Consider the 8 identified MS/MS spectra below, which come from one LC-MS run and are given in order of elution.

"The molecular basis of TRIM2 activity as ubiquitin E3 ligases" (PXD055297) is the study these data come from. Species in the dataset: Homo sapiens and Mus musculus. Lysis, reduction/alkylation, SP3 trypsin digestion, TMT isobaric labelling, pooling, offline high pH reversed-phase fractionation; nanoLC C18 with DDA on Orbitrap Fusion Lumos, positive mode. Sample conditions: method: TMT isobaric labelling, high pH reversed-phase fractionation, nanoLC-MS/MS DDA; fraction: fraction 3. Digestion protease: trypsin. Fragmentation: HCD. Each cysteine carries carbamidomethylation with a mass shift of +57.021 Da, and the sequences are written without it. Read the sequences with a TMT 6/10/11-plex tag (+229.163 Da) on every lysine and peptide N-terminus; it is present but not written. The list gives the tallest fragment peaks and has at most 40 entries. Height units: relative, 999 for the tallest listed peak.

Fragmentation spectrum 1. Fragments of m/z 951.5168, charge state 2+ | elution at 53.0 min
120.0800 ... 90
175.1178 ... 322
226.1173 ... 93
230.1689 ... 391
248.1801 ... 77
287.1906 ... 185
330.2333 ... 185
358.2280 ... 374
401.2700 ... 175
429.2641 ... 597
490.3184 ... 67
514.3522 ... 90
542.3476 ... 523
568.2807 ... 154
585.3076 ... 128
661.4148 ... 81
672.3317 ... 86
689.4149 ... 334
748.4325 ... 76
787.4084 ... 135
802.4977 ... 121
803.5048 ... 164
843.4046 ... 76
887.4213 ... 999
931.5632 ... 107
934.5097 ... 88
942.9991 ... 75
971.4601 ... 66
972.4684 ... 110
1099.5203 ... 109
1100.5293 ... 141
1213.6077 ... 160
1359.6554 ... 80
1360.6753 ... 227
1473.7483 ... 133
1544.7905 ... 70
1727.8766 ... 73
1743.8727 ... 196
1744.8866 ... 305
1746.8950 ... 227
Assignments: 175.1178 y_1; 585.3076 y_5; 843.4046 y_8; 971.4601 y_9; 1099.5203 y_10; 287.1906 b_1; 358.2280 b_2; 429.2641 b_3; 542.3476 b_4; 689.4149 b_5; 802.4977 b_6; 568.2807 y_5-NH3; 330.2333 a_2; 401.2700 a_3; 514.3522 a_4; 226.1173 internal PQ; 120.0800 imm F; 230.1689 intact tag; 803.5048 b_6 13C; 972.4684 y_9 13C; 1100.5293 y_10 13C
Candidates, best first:
- GAALFLQQGNSPQGQR as its M+1 isotope, confident, 99%
Neutral mass: 1901.019 Da (M+1 peak); Residues the ladder does not order: G9-S11, P12-Q15

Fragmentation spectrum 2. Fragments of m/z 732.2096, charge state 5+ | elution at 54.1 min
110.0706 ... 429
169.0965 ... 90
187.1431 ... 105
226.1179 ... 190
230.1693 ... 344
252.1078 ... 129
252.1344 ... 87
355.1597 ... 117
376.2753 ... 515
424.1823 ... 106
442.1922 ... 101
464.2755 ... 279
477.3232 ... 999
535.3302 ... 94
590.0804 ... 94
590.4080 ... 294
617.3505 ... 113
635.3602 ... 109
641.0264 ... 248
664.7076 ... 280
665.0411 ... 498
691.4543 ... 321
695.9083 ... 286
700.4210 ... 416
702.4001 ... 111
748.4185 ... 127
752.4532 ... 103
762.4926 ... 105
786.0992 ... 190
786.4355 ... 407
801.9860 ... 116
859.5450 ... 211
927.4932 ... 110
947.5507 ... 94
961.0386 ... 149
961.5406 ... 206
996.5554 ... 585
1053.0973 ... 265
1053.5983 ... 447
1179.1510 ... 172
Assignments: 376.2753 y_1; 477.3232 y_2; 590.4080 y_3; 691.4543 y_4; 762.4926 y_5; 859.5450 y_6; 695.9083 b_6++; 464.2755 b_6+++; 752.4532 b_7++; 801.9860 b_8++; 617.3505 b_10+++; 961.0386 b_11++; 641.0264 b_11+++; 996.5554 b_12++; 664.7076 b_12+++; 1053.0973 b_13++; 702.4001 b_13+++; 786.0992 b_15+++; 169.0965 internal PA; 226.1179 internal PQ; 252.1078 internal HN; 355.1597 internal PQE; 442.1922 internal PQES; 110.0706 imm H; 230.1693 intact tag; 665.0411 b_12+++ 13C; 786.4355 b_15+++ 13C; 961.5406 b_11++ 13C; 1053.5983 b_13++ 13C
Candidates, best first:
- SKDKEDLVCSAALHNPQESPATLTK as its M+1 isotope, probable, 95%
Neutral mass: 3656.012 Da (M+1 peak); Residues the ladder does not order: S1-D6, C9-S10, H14-N15, P16-S19

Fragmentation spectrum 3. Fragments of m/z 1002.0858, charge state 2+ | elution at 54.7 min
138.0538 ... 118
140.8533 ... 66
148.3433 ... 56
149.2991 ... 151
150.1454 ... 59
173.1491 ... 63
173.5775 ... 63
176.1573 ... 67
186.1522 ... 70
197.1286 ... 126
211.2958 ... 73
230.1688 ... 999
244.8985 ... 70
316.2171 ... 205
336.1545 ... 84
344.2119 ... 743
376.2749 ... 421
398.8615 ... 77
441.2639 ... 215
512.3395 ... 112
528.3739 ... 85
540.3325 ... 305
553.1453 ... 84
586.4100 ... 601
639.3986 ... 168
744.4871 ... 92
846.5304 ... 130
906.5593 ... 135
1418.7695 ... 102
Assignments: 376.2749 y_1; 586.4100 y_3; 344.2119 b_1; 441.2639 b_2; 540.3325 b_3; 639.3986 b_4; 316.2171 a_1; 512.3395 a_3; 197.1286 internal PV; 230.1688 intact tag
Candidates, best first:
- NPVVSGTSSVTGTPLK as its M+1 isotope, probable, 90%
Neutral mass: 2002.157 Da (M+1 peak); Residues the ladder does not order: S5-T13, P14-L15

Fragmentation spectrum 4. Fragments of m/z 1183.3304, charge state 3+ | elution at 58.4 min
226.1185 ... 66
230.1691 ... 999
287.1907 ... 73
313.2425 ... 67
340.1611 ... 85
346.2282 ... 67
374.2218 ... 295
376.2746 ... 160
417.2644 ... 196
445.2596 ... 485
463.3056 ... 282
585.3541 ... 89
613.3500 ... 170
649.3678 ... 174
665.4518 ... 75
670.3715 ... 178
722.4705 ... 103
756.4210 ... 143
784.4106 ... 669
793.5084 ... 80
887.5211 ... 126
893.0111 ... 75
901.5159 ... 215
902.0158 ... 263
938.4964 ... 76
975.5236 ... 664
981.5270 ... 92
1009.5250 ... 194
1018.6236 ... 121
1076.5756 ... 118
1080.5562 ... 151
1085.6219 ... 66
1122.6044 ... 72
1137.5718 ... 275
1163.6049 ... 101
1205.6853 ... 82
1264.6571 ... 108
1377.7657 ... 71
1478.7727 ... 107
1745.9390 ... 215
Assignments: 376.2746 y_1; 463.3056 y_2; 649.3678 y_4; 975.5236 y_7; 1076.5756 y_8; 1163.6049 y_9; 1264.6571 y_10; 1478.7727 y_12; 1745.9390 y_15; 1205.6853 y_19++; 287.1907 b_1; 374.2218 b_2; 445.2596 b_3; 613.3500 b_5; 670.3715 b_6; 784.4106 b_7; 938.4964 b_9; 1009.5250 b_10; 1080.5562 b_11; 1137.5718 b_12; 901.5159 b_16++; 1085.6219 b_20++; 893.0111 b_16-NH3++; 346.2282 a_2; 417.2644 a_3; 585.3541 a_5; 756.4210 a_7; 981.5270 a_10; 226.1185 internal PAG; 340.1611 internal PAGN; 665.4518 internal PPLK; 230.1691 intact tag; 902.0158 b_16++ 13C
Candidates, best first:
- GSAPAGNPGAAGPPLKPAVTLTSTPTQGESK as its M+1 isotope, confident, 99%
Neutral mass: 3546.969 Da (M+1 peak); Residues the ladder does not order: P4-A5, P8-G9, P13-K16, P17-V19, P25-Q27, G28-E29

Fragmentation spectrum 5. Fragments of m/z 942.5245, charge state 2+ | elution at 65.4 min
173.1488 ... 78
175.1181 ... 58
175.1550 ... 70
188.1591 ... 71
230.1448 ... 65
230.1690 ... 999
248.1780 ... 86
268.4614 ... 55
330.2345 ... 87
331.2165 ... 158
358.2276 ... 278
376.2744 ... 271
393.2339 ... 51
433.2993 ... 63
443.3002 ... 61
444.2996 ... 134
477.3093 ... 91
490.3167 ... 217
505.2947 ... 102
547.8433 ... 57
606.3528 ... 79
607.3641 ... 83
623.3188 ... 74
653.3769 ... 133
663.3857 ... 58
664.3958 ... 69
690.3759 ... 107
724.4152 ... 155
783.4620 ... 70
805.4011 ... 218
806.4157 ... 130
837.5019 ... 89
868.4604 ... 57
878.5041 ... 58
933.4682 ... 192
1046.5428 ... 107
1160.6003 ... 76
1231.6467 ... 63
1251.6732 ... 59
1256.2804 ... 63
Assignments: 376.2744 y_1; 433.2993 y_2; 490.3167 y_3; 653.3769 y_4; 724.4152 y_5; 837.5019 y_6; 358.2276 b_1; 505.2947 b_2; 690.3759 b_4; 805.4011 b_5; 933.4682 b_6; 1046.5428 b_7; 330.2345 a_1; 230.1690 intact tag
Candidates, best first:
- QFQGDQLLAYGGK as its M+1 isotope, confident, 98%
Neutral mass: 1883.034 Da (M+1 peak); Residues the ladder does not order: Q3-G4

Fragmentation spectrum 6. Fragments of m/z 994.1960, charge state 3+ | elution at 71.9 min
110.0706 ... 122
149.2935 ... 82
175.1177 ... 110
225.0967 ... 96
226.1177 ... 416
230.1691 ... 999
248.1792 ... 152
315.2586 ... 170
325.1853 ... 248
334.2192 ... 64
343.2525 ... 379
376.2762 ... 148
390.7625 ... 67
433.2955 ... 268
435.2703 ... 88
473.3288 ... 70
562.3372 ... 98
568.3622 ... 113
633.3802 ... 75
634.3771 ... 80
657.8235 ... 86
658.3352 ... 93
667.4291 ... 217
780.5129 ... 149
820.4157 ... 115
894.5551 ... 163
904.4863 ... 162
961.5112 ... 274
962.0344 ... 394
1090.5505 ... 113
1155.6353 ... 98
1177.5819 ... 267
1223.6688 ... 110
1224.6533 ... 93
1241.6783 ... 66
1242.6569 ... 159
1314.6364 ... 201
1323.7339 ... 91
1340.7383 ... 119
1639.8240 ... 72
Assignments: 376.2762 y_1; 433.2955 y_2; 562.3372 y_3; 904.4863 y_7; 961.5112 y_8; 1090.5505 y_9; 1177.5819 y_10; 1314.6364 y_11; 657.8235 y_11++; 343.2525 b_1; 568.3622 b_3; 667.4291 b_4; 780.5129 b_5; 894.5551 b_6; 1241.6783 b_9; 1340.7383 b_10; 1223.6688 b_9-H2O; 1224.6533 b_9-NH3; 315.2586 a_1; 225.0967 internal HS; 226.1177 internal PQ; 325.1853 internal PQV; 110.0706 imm H; 230.1691 intact tag
Candidates, best first:
- LPQVLNMESVPQVHSEGPSSAEGK as its M+2 isotope, probable, 95%
Neutral mass: 2979.566 Da (M+2 peak); Residues the ladder does not order: P2-Q3, M7-S9, P11-V13, P18-A21

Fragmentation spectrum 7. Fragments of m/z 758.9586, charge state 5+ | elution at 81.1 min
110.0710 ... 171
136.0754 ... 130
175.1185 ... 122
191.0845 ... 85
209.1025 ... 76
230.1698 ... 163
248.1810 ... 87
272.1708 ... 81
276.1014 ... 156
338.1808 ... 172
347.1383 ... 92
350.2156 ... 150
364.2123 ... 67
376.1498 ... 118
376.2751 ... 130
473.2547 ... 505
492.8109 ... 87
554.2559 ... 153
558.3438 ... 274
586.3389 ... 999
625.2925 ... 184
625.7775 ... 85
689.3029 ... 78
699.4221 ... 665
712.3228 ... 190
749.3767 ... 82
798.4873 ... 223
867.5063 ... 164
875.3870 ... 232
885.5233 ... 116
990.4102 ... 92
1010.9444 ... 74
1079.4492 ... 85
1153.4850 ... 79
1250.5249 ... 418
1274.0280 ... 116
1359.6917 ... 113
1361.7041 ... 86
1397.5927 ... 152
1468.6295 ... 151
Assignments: 175.1185 y_1; 338.1808 y_2; 554.2559 y_4; 625.2925 y_5; 712.3228 y_6; 875.3870 y_7; 990.4102 y_8; 1153.4850 y_9; 1250.5249 y_10; 1397.5927 y_11; 1468.6295 y_12; 1274.0280 y_21++; 473.2547 b_2; 586.3389 b_3; 699.4221 b_4; 798.4873 b_5; 885.5233 b_6; 867.5063 b_6-H2O; 558.3438 a_3; 209.1025 internal HA; 276.1014 internal SMG; 347.1383 internal SMGA; 376.1498 internal PYD; 110.0710 imm H; 136.0754 imm Y; 230.1698 intact tag
Candidates, best first:
- ENILVSMGAVGEGFHNYHHAFPYDYSASEYR as its M+1 isotope, probable, 95%
Neutral mass: 3789.757 Da (M+1 peak); Residues the ladder does not order: E1-N2, M7-V10, G11-H19, S28-E29

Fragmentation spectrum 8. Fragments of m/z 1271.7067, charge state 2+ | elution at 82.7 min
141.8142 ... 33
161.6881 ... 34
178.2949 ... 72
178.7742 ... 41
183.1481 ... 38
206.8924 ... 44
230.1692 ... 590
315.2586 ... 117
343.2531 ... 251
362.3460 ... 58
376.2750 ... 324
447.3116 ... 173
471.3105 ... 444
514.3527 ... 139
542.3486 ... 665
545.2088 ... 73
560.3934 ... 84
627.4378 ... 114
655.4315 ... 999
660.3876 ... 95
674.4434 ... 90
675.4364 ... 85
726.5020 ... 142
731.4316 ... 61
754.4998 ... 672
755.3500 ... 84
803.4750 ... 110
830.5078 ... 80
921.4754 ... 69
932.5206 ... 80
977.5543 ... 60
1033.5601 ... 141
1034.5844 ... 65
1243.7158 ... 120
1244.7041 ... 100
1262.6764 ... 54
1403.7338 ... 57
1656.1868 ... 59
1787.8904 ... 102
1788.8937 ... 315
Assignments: 376.2750 y_1; 447.3116 y_2; 560.3934 y_3; 674.4434 y_4; 803.4750 y_5; 932.5206 y_6; 1033.5601 y_7; 1243.7158 y_9; 1403.7338 y_10; 1787.8904 y_14; 343.2531 b_1; 471.3105 b_2; 542.3486 b_3; 655.4315 b_4; 754.4998 b_5; 315.2586 a_1; 514.3527 a_3; 627.4378 a_4; 726.5020 a_5; 1262.6764 parent-NH3++; 230.1692 intact tag; 1788.8937 y_14 13C
Candidates, best first:
- LQALVPSAECPITEENLAK as its M+1 isotope, confident, 99%
Neutral mass: 2541.399 Da (M+1 peak); Residues the ladder does not order: P6-E9, P11-I12